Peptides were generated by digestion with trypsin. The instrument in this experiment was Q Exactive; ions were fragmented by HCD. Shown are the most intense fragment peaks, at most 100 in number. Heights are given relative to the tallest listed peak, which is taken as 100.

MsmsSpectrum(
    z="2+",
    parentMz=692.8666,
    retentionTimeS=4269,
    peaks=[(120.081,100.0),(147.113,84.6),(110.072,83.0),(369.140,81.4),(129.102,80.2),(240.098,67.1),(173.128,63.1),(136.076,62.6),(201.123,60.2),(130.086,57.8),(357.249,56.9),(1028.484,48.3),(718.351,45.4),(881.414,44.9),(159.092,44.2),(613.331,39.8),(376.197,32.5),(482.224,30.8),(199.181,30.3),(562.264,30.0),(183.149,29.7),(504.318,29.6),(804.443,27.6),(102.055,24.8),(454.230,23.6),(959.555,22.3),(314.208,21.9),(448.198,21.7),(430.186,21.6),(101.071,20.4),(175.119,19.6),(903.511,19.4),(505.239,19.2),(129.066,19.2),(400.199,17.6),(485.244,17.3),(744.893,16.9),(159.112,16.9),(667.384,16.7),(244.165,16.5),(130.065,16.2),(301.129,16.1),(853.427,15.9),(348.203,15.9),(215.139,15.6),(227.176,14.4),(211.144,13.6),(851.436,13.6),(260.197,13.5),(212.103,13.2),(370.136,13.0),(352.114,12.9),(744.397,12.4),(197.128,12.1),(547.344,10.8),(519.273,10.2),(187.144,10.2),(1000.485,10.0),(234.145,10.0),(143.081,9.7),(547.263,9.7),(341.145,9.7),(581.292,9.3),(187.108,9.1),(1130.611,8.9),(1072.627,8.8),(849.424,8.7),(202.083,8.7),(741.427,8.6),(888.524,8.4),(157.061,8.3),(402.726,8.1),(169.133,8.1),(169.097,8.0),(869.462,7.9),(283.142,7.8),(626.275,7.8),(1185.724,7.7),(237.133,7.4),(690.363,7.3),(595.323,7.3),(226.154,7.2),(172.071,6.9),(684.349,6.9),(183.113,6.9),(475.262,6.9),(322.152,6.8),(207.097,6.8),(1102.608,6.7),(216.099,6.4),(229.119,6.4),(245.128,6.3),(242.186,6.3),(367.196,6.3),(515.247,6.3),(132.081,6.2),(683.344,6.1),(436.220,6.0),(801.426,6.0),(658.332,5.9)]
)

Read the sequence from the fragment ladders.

Precursor: m/z 692.8666; charge: 2+; neutral mass: 1383.719 Da.

Take water plus a proton (19.018) as the start and read the y series from the C-terminus:
y1 147.113: +128.095 = K
y2 260.197: +113.084 = L/I
y3 357.249: +97.052 = P
y4 504.318: +147.069 = F
y5 667.384: +163.066 = Y
y6 804.443: +137.059 = H
y7 903.511: +99.068 = V
Between the last y ion and the whole peptide (MH+): 481.21 = a gap that this step does not resolve

In the b series, reading runs from the N-terminus and begins at a proton (1.007):
b(n) 240.098: +239.091 = a gap that this step does not resolve
b(n) 369.140: +129.042 = E
b(n) 482.224: +113.084 = L/I
b(n) 581.292: +99.068 = V
b(n) 718.351: +137.059 = H
b(n) 881.414: +163.063 = Y
b(n) 1028.484: +147.070 = F
Step from the final b ion to the whole peptide (MH+ - H2O): 338.23 = a gap that this step does not resolve

What the steps support is [239.091]ELVHYFPLK; they leave the rest open. Any L could be I.

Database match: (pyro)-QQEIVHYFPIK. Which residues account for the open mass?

239.091 Da is (pyro)-QQ, whose residues add up to 239.091.
Its calculated mass is 1383.719 Da, and the precursor gives 1383.719.

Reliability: 99%
Matched peaks: 120.08 -> imm(F), 147.11 -> y1, 110.07 -> imm(H), 369.14 -> b3, 129.10 -> y1-H2O, 240.10 -> b2, 136.08 -> imm(Y), 130.09 -> y1-NH3, 357.25 -> y3, 1028.48 -> b8, 718.35 -> b6, 881.41 -> b7, 482.22 -> b4, 183.15 -> internal-PI-CO, 504.32 -> y4, 804.44 -> y6, 102.06 -> imm(E), 454.23 -> a4, 448.20 -> internal-HYF, 101.07 -> imm(Q), 903.51 -> y7, 400.20 -> internal-VHY, 667.38 -> y5, 301.13 -> internal-HY, 211.14 -> internal-PI, 260.20 -> y2, 212.10 -> a2, 352.11 -> b3-NH3, 1000.49 -> a8, 547.26 -> internal-VHYF, 341.15 -> a3, 581.29 -> b5, 402.73 -> y6 2+, 237.13 -> internal-VH, 684.35 -> precursor-NH3 2+, 245.13 -> internal-FP, 242.19 -> y2-H2O